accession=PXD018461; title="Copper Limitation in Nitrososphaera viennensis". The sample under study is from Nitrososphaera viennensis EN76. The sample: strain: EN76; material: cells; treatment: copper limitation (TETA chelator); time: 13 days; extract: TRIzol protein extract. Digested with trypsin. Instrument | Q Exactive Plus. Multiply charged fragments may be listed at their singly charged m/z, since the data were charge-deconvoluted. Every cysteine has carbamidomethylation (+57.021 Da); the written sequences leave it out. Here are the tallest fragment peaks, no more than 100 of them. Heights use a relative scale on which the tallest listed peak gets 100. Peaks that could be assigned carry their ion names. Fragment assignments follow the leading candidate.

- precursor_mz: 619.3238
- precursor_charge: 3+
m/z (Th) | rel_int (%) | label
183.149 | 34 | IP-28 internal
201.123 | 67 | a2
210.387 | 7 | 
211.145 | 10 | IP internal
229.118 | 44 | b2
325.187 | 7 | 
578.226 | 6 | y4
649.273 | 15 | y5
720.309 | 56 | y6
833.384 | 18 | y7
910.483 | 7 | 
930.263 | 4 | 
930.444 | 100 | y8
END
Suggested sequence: DLLAAIESIPLAANCER, 0.90
Molecular formula: C79H134N22O27S
Precursor error: -0.7 ppm
Cleavages seen: 6 of 16
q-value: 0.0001
Taxon: Nitrososphaera viennensis
Observed mass: 1854.950 Da